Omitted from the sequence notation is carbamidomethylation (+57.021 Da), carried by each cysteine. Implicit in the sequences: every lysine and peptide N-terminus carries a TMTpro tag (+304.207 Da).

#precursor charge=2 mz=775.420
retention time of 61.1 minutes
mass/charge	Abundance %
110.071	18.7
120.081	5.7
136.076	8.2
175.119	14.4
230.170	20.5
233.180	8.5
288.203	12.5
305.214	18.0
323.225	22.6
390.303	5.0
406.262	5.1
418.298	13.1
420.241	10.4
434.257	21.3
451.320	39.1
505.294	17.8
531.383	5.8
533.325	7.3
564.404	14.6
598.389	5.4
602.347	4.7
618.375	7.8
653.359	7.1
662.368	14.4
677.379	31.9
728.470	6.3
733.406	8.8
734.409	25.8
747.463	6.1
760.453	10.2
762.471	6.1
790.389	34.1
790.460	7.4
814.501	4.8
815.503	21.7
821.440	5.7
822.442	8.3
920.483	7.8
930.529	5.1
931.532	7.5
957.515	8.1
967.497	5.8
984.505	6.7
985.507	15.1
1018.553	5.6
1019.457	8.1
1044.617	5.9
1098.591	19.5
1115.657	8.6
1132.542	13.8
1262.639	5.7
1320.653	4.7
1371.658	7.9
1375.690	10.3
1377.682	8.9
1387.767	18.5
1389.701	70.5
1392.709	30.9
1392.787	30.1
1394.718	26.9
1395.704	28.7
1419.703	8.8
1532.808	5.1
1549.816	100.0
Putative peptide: LINDCVNELR
Confidence: high, 90%
Other candidates: n/a
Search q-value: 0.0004
Source protein: Trafficking kinesin-binding protein 2 (Trak2, Q8R2H7)
Protein positions: 248-257
Taxon: Rattus norvegicus
Observed mass: 1548.825 Da
Order not shown by the fragments: N3-D4, V6-E8
What each peak is: 175.119 y1, 288.203 y2, 305.214 intact tag, 390.303 a1, 418.298 b1, 531.383 b2, 760.453 b4, 790.389 y6, 920.483 b5, 1019.457 y8, 1132.542 y9, 1262.639 b8

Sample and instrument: The sample originates from Rattus norvegicus. Recorded for this sample: material: hippocampus; time: young adult (8 weeks old at start); tmt mix: ethanol gavage and water gavage rats; fraction: 23. The protease used was trypsin. Which instrument? Q Exactive HF.